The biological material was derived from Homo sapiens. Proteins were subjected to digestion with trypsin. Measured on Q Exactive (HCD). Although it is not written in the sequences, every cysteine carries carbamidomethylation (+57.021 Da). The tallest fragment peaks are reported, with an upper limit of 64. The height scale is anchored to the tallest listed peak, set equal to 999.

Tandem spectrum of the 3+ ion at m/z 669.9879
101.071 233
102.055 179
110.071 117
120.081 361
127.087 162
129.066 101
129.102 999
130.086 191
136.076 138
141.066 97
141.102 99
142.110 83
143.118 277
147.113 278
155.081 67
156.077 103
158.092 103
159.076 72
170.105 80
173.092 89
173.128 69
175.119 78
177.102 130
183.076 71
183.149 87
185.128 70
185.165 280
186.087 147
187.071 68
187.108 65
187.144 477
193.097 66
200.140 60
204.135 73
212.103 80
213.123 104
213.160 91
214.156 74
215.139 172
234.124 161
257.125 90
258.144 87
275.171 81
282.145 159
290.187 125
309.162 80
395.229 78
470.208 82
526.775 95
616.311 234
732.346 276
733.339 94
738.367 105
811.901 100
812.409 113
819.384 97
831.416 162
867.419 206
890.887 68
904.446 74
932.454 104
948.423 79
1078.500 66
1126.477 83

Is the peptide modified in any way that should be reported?
Negative.

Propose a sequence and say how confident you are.
KVGEEFEEQTVDGRPCK
Reliability: 0.99
Competing matches: n/a

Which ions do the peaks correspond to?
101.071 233 imm(Q)
102.055 179 imm(E)
110.071 117 unassigned
120.081 361 imm(F)
127.087 162 unassigned
129.066 101 unassigned
129.102 999 y1-H2O
130.086 191 y1-NH3
136.076 138 unassigned
141.066 97 unassigned
141.102 99 unassigned
142.110 83 unassigned
143.118 277 unassigned
147.113 278 y1
155.081 67 unassigned
156.077 103 unassigned
158.092 103 unassigned
159.076 72 unassigned
170.105 80 unassigned
173.092 89 unassigned
173.128 69 unassigned
175.119 78 unassigned
177.102 130 unassigned
183.076 71 unassigned
183.149 87 unassigned
185.128 70 unassigned
185.165 280 unassigned
186.087 147 unassigned
187.071 68 unassigned
187.108 65 unassigned
187.144 477 unassigned
193.097 66 unassigned
200.140 60 unassigned
204.135 73 unassigned
212.103 80 unassigned
213.123 104 unassigned
213.160 91 unassigned
214.156 74 unassigned
215.139 172 unassigned
234.124 161 unassigned
257.125 90 unassigned
258.144 87 unassigned
275.171 81 unassigned
282.145 159 unassigned
290.187 125 unassigned
309.162 80 y5++
395.229 78 unassigned
470.208 82 unassigned
526.775 95 unassigned
616.311 234 unassigned
732.346 276 y6
733.339 94 y12++
738.367 105 unassigned
811.901 100 unassigned
812.409 113 unassigned
819.384 97 b7
831.416 162 y7
867.419 206 unassigned
890.887 68 y15++
904.446 74 unassigned
932.454 104 y8
948.423 79 b8
1078.500 66 unassigned
1126.477 83 unassigned

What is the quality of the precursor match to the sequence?
The calculated m/z comes out at 669.9862, for an error of +2.5 ppm.

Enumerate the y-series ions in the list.
y1, y5, y6, y7, y8, y12 and y15.

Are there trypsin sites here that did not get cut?
1 in total, after K1.

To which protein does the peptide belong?
Cellular retinoic acid-binding protein 2 (CRABP2, P29373), residues 67 to 83.